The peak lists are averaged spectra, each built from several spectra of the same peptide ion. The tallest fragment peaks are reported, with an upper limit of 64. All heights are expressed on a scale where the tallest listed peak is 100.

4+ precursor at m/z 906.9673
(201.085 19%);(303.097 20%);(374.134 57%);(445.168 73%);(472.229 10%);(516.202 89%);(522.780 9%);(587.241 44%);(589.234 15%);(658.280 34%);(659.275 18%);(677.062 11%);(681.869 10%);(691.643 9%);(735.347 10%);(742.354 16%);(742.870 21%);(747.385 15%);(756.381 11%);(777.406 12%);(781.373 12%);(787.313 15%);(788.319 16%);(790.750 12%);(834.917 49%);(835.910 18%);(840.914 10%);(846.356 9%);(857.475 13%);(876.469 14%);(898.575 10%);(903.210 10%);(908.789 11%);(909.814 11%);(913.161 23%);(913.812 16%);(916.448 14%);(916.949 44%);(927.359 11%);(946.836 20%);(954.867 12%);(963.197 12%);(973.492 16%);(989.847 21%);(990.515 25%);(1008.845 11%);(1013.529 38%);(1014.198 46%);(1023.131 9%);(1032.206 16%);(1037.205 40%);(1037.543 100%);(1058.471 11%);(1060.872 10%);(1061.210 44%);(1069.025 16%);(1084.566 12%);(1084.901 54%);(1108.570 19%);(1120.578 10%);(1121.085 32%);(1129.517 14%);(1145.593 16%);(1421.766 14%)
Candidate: [+42.0106]-MEAAAAAETGLAQKPVVLYPSPGM[+15.9949]GHLVSMIELGK
Match confidence: fairly high, 95%
Molecular formula: C160H262N40O49S3
Calculated monoisotopic mass: 3623.8401 Da
Backbone bonds with an ion: 17 of 34
Order not shown by the fragments: M1-E2, G10-L11, Q13-K14, P15-V17, P20-S21, P22-L27, S29-K35
Matched peaks:
(201.085 19%) = internal EA;(303.097 20%) = b(2);(374.134 57%) = b(3);(445.168 73%) = b(4);(472.229 10%) = n/a;(516.202 89%) = b(5);(522.780 9%) = n/a;(587.241 44%) = b(6);(589.234 15%) = n/a;(658.280 34%) = b(7);(659.275 18%) = b(7) iso1;(677.062 11%) = n/a;(681.869 10%) = n/a;(691.643 9%) = n/a;(735.347 10%) = n/a;(742.354 16%) = n/a;(742.870 21%) = y(14)++;(747.385 15%) = y(21)+++;(756.381 11%) = n/a;(777.406 12%) = y(7);(781.373 12%) = n/a;(787.313 15%) = b(8);(788.319 16%) = b(8) iso1;(790.750 12%) = n/a;(834.917 49%) = y(16)++;(835.910 18%) = n/a;(840.914 10%) = b(17)++;(846.356 9%) = n/a;(857.475 13%) = n/a;(876.469 14%) = y(8);(898.575 10%) = n/a;(903.210 10%) = n/a;(908.789 11%) = n/a;(909.814 11%) = n/a;(913.161 23%) = y(26)+++;(913.812 16%) = n/a;(916.448 14%) = y(17)++;(916.949 44%) = n/a;(927.359 11%) = b(10)-H2O;(946.836 20%) = y(27)+++;(954.867 12%) = n/a;(963.197 12%) = n/a;(973.492 16%) = n/a;(989.847 21%) = y(28)+++;(990.515 25%) = n/a;(1008.845 11%) = n/a;(1013.529 38%) = y(29)+++;(1014.198 46%) = n/a;(1023.131 9%) = n/a;(1032.206 16%) = n/a;(1037.205 40%) = y(30)+++;(1037.543 100%) = y(30)+++ iso1;(1058.471 11%) = b(11);(1060.872 10%) = y(31)+++;(1061.210 44%) = n/a;(1069.025 16%) = n/a;(1084.566 12%) = y(32)+++;(1084.901 54%) = n/a;(1108.570 19%) = n/a;(1120.578 10%) = y(21)++;(1121.085 32%) = n/a;(1129.517 14%) = b(12);(1145.593 16%) = n/a;(1421.766 14%) = n/a

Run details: Sampled organism(s): Zea mays. The experiment used CID for fragmentation.